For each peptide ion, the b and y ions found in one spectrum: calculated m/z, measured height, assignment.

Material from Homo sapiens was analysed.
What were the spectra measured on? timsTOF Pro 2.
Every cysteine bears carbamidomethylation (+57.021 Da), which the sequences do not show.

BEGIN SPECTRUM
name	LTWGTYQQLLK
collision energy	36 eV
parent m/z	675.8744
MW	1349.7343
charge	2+
893.509 ... 100 y7, 501.340 ... 82 y4, 559.287 ... 78 b5, 1136.610 ... 78 y9, 260.197 ... 66 y2,
950.531 ... 59 y8, 629.398 ... 28 y5, 792.461 ... 16 y6
END SPECTRUM

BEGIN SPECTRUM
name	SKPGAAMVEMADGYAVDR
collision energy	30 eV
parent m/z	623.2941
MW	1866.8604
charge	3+
680.336 ... 100 y6, 460.251 ... 98 y4, 866.400 ... 92 y8, 795.363 ... 76 y7, 389.214 ... 53 y3,
871.434 ... 44 b9, 997.441 ... 41 y9, 371.699 ... 29 b8++, 623.315 ... 28 y5, 1126.483 ... 23 y10,
643.323 ... 22 b7, 742.392 ... 20 b8, 290.146 ... 18 y2, 1002.475 ... 16 b10, 778.348 ... 14 y15++,
512.283 ... 14 b6, 501.741 ... 13 b10++, 1245.560 ... 11 b13, 1356.592 ... 6 y12, 433.704 ... 6 y8++,
441.246 ... 5 b5, 1188.539 ... 5 b12
END SPECTRUM

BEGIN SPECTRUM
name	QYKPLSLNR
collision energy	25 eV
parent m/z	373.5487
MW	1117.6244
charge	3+
402.246 ... 100 y3, 602.362 ... 88 y5, 699.415 ... 79 y6, 289.162 ... 53 y2, 489.278 ... 47 y4
END SPECTRUM

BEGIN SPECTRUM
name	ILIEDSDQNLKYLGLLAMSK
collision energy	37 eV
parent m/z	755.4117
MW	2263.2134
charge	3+
365.185 ... 100 y3, 739.924 ... 86 y13++, 1019.530 ... 82 y18++, 840.953 ... 70 y15++, 898.467 ... 66 y16++,
962.988 ... 56 y17++, 719.412 ... 40 y7, 436.222 ... 26 y4, 915.006 ... 22 b16++, 549.307 ... 20 y5,
995.559 ... 20 y9, 1123.654 ... 20 y10
END SPECTRUM

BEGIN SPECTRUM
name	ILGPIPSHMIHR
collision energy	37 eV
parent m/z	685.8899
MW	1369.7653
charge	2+
877.446 ... 100 y7, 381.250 ... 38 b4, 284.197 ... 20 b3, 990.530 ... 9 y8, 815.477 ... 9 b8,
693.361 ... 8 y5, 1144.604 ... 8 y10
END SPECTRUM

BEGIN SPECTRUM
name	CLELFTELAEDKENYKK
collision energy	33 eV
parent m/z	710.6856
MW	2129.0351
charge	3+
274.122 ... 100 b2, 928.967 ... 93 y15++, 403.165 ... 89 b3, 864.446 ... 69 y14++, 985.509 ... 68 y16++,
438.271 ... 59 y3, 734.370 ... 41 y12++, 516.249 ... 40 b4, 807.904 ... 40 y13++, 562.783 ... 38 y9++,
619.325 ... 36 y10++, 1124.558 ... 36 y9, 1366.685 ... 36 y11, 552.314 ... 35 y4, 527.264 ... 34 y8++,
809.452 ... 34 y6, 405.229 ... 31 y6++, 681.357 ... 29 y5, 846.893 ... 18 b14++, 924.479 ... 18 y7,
1006.491 ... 18 b8, 893.407 ... 17 b7, 1053.521 ... 17 y8, 1237.642 ... 17 y10, 462.743 ... 16 y7++,
1467.733 ... 16 y12, 1614.801 ... 14 y13, 275.208 ... 9 y2, 764.365 ... 9 b6, 663.317 ... 8 b5
END SPECTRUM

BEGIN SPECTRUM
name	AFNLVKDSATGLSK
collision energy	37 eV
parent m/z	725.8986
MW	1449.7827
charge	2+
333.156 ... 100 b3, 446.240 ... 85 b4, 906.489 ... 71 y9, 234.145 ... 46 y2, 1005.557 ... 39 y10,
505.298 ... 28 y5, 778.394 ... 27 y8, 663.367 ... 25 y7, 347.229 ... 20 y3, 1104.568 ... 20 b11,
788.430 ... 18 b7, 219.113 ... 17 b2, 1217.652 ... 15 b12, 1118.642 ... 15 y11, 404.250 ... 14 y4,
946.499 ... 14 b9, 1232.684 ... 13 y12, 545.308 ... 6 b5, 576.335 ... 6 y6
END SPECTRUM

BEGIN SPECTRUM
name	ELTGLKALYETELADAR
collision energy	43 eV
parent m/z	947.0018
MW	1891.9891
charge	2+
401.203 ... 100 b4, 1067.500 ... 87 y9, 246.156 ... 68 y2, 514.287 ... 68 b5, 904.437 ... 55 y8,
432.220 ... 51 y4, 361.183 ... 41 y3, 1251.622 ... 33 y11, 1348.699 ... 32 b12, 674.347 ... 29 y6,
1647.848 ... 29 b15, 545.304 ... 16 y5, 642.382 ... 16 b6, 713.419 ... 16 b7, 826.503 ... 16 b8,
1180.584 ... 16 y10, 1379.717 ... 14 y12
END SPECTRUM

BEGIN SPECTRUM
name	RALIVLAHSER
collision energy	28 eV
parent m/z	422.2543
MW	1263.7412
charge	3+
454.314 ... 100 b4, 599.290 ... 79 y5, 712.374 ... 56 y6, 553.382 ... 52 b5, 528.253 ... 51 y4,
341.230 ... 49 b3, 228.146 ... 46 b2, 264.630 ... 34 y4++, 391.194 ... 32 y3, 811.442 ... 26 y7,
666.466 ... 20 b6, 304.162 ... 17 y2, 737.503 ... 8 b7
END SPECTRUM

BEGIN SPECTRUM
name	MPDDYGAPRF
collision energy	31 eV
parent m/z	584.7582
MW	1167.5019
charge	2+
419.240 ... 100 y3, 547.299 ... 100 y5, 710.362 ... 67 y6, 940.416 ... 42 y8, 1037.469 ... 40 y9,
344.127 ... 35 b3, 679.239 ... 24 b6, 825.389 ... 24 y7, 459.154 ... 19 b4, 490.277 ... 12 y4
END SPECTRUM